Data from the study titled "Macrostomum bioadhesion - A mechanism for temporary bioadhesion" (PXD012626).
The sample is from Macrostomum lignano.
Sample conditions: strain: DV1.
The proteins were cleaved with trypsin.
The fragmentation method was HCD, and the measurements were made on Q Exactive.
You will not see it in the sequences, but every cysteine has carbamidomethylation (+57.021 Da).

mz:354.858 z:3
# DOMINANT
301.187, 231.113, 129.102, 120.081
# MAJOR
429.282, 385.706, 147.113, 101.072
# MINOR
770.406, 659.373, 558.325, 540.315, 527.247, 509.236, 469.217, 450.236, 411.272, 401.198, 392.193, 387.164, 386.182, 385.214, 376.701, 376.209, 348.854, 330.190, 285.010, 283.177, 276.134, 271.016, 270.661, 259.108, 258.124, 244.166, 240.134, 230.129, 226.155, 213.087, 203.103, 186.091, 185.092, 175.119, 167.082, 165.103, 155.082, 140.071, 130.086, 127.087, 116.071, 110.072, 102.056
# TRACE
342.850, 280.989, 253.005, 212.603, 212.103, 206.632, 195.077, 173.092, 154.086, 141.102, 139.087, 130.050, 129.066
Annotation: 101.072 (a1); 102.056 (imm(E)); 120.081 (imm(F)); 127.087 (internal GP-CO); 129.102 (y1-H2O); 130.086 (y1-NH3); 147.113 (y1); 155.082 (internal GP); 206.632 (y4-NH3(2+)); 226.155 (y2-H2O); 244.166 (y2); 258.124 (b2-H2O); 259.108 (b2-NH3); 270.661 (y5-H2O(2+)); 276.134 (b2); 283.177 (y3-H2O); 301.187 (y3); 330.190 (y6(2+)); 348.854 (p-H2O(3+)); 385.214 (y7-H2O(2+)); 385.706 (y7-NH3(2+)); 386.182 (b3-H2O); 387.164 (b3-NH3); 401.198 (b7-H2O(2+)); 411.272 (y4-H2O); 429.282 (y4); 540.315 (y5-H2O); 558.325 (y5); 659.373 (y6); 770.406 (y7-NH3)
Top candidate: QFQTEKGPK (firm, 99%)
PTMs: none | Molecular formula: C47H75N13O15 | Intensity explained: 66% | Cleavages seen: 7 of 8 | Order not fixed by the main ion series: Q1-F2